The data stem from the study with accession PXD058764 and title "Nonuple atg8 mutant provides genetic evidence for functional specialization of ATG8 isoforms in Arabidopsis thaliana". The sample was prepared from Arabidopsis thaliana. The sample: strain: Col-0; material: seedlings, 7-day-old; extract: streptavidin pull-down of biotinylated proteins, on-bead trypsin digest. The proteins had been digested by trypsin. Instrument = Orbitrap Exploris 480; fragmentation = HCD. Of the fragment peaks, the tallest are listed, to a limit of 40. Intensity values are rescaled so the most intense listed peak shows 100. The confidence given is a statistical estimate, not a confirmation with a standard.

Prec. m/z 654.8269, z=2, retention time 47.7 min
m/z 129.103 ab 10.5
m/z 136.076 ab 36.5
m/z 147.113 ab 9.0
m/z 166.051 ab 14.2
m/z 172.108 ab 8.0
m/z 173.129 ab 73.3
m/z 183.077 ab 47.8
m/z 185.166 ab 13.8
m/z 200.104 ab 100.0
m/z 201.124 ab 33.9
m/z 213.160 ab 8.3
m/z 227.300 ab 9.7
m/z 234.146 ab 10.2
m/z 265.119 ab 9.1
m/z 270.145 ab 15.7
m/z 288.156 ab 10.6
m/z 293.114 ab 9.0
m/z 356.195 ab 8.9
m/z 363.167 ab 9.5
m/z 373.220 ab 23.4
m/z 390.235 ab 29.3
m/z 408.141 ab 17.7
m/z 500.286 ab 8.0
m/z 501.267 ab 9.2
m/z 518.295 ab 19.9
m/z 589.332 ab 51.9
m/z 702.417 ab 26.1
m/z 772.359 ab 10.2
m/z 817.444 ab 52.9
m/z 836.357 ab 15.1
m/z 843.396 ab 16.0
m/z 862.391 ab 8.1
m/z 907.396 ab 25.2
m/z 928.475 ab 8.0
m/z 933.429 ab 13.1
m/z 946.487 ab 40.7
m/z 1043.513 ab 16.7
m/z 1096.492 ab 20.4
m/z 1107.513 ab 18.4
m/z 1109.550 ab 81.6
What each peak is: 147.11: y1 +K; 234.15: y2 +S; 390.24: y3 +R; 518.30: y4 +Q; 589.33: y5 +A; 702.42: y6 +I; 817.44: y7 +D; 946.49: y8 +E; 1109.55: y9 +Y; 200.10: b2 +AQ; 363.17: b3 +Y; 129.10: y1-H2O; 373.22: y3-NH3; 500.29: y4-H2O; 501.27: y4-NH3; 928.48: y8-H2O; 183.08: b2-NH3; 172.11: a2; 136.08: immonium Y
Interpretation: AQYEDIAQRSK
Match probability: 0.90
PTMs: none
Elemental formula: C55H89N17O20
Calculated mass: 1307.6470 Da
Precursor mass error: -5.9 ppm
Matched intensity: 61%
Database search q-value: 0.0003
Measured neutral mass: 1307.639 Da
Residues the ladder does not order: A1-Q2